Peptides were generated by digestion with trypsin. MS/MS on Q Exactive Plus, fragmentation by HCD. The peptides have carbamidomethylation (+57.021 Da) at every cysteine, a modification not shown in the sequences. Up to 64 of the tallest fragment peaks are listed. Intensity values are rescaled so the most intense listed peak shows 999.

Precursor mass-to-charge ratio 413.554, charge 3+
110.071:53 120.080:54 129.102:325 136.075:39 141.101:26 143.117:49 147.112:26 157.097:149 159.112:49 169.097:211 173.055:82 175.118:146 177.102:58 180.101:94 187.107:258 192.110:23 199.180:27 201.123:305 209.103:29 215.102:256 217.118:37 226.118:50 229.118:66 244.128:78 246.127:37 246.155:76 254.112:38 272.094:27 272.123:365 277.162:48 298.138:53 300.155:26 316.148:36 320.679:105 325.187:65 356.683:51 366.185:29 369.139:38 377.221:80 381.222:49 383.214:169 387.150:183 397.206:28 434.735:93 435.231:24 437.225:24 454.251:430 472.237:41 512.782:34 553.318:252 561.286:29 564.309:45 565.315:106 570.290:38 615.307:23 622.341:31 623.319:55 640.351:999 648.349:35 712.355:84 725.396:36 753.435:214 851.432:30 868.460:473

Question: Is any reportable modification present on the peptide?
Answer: Modifications to report: none.

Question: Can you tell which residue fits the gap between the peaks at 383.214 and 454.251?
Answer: The separation is 71.037, consistent with alanine (A) at residue mass 71.037.

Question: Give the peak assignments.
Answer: 175.118 is y1 +R, 246.155 is y2 +A, 383.214 is y3 +H, 192.110 is y3(2+), 454.251 is y4 +A, 553.318 is y5 +V, 277.162 is y5(2+), 640.351 is y6 +S, 320.679 is y6(2+), 753.435 is y7 +I, 377.221 is y7(2+), 868.460 is y8 +D, 434.735 is y8(2+), 512.782 is y10(2+) +GV, 570.290 is y11(2+) +D, 215.102 is b2 +VD, 272.123 is b3 +G, 366.185 is y3-NH3, 437.225 is y4-NH3, 622.341 is y6-H2O, 623.319 is y6-NH3, 851.432 is y8-NH3, 561.286 is y11-H2O(2+), 254.112 is b3-H2O, 187.107 is a2, 244.128 is a3, 129.102 is int GV-CO, 157.097 is int GV, 173.055 is int DG, 201.123 is int IS, 209.103 is int AH, 229.118 is int DI, 298.138 is int DIS-H2O, 316.148 is int DIS, 387.150 is int DGVD, 110.071 is imm. H

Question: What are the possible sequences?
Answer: VDGVDISVAHAR - almost certain, 99%

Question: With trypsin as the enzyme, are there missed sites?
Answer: Missed sites: 0.

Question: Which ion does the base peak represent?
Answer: The m/z 640.351 peak is y6, meaning the last 6 residues (SVAHAR), charge 1+.

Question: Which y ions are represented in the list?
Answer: y1, y2, y3, y4, y5, y6, y7, y8, y10 and y11.